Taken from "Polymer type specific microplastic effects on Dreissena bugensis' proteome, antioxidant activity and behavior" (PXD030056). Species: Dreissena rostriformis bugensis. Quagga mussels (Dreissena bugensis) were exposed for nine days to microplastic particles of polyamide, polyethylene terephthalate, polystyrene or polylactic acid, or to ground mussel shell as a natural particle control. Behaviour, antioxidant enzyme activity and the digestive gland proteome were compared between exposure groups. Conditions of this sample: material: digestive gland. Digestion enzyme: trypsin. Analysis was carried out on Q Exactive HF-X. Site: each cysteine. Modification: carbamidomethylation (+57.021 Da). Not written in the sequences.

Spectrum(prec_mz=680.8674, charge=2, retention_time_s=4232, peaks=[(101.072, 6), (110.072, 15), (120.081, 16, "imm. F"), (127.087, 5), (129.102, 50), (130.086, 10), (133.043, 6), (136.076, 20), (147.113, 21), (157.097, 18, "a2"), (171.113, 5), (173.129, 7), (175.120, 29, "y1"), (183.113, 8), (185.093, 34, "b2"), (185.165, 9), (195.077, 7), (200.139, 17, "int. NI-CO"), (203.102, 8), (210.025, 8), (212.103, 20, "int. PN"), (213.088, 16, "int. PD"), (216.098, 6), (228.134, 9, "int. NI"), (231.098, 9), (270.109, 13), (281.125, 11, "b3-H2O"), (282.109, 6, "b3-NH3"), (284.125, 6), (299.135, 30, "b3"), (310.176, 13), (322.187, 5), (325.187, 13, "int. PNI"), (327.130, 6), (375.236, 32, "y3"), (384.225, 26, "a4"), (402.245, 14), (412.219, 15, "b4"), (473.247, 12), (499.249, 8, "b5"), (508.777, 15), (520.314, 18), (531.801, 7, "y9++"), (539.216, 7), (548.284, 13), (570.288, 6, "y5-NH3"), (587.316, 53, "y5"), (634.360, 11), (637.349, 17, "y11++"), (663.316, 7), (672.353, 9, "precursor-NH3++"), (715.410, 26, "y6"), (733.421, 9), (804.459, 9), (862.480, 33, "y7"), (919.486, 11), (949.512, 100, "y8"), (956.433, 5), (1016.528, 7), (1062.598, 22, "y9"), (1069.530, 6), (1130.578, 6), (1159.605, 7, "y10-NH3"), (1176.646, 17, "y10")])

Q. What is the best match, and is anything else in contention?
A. SPNISFKPDSLR
Conf.: high